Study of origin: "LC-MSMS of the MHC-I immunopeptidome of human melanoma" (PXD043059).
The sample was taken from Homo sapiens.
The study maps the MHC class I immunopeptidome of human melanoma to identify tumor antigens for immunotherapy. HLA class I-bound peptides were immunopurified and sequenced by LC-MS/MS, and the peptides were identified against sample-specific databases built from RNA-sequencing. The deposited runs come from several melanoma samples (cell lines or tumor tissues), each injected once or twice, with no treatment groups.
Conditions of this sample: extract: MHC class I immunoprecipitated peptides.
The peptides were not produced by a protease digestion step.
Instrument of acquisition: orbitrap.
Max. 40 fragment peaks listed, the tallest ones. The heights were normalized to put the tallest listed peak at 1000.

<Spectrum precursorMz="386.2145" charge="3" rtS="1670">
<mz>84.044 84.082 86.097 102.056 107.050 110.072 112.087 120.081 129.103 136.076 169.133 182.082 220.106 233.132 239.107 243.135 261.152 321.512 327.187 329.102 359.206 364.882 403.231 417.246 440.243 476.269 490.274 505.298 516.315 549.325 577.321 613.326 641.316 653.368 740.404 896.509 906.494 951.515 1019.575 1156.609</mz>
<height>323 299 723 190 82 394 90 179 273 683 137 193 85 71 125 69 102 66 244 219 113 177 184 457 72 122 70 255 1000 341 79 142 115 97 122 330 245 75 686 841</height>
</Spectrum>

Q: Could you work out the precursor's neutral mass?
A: First m/z − 1.00728, then × 3: 1155.622 Da.

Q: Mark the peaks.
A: 84.044 is Imm-E-H2O | 86.097 is Imm-L/I | 102.056 is Imm-E | 110.072 is Imm-H | 112.087 is Imm-R-NH3 | 233.132 is a(2) | 243.135 is y(2)-H2O | 327.187 is y(5)++ | 364.882 is parent-CH4SO+++ | 417.246 is y(3) | 440.243 is y(7)-NH3++ | 505.298 is y(8)++ | 516.315 is y(4) | 577.321 is b(5)-CH4SO | 613.326 is a(5) | 641.316 is b(5) | 653.368 is y(5) | 740.404 is y(6) | 896.509 is y(7)

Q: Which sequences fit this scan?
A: M[+15.9949]LRSHVREL [high, 99%]